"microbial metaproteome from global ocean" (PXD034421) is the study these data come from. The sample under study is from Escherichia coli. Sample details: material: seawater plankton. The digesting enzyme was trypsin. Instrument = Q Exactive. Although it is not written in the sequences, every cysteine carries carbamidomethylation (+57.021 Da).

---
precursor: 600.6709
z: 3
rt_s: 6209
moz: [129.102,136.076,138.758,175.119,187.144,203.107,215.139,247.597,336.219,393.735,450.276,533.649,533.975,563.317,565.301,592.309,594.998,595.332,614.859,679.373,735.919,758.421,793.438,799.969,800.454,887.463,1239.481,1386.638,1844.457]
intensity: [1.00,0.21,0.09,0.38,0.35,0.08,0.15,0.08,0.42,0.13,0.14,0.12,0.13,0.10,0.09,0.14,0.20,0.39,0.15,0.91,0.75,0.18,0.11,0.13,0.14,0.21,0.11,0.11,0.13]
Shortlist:
1) NSKIEISELN[+0.9840]RVIQR | 80%
2) NSKIEISELNRVIQ[+0.9840]R | 20%
From protein: Keratin, type II cytoskeletal 1 (KRT1, P04264)
Neutral mass: 1798.991 Da
Peak annotations under the best match: y1 175.12, y5 2+ 336.22, y6 2+ 393.74, y7 2+ 450.28, y13 3+ 533.65, b10 2+ 565.30, parent-NH3 3+ 595.00, parent-NH3 3+ isotope 595.33, y10 2+ 614.86, y11 2+ 679.37, y12 2+ 735.92, y13 2+ 799.97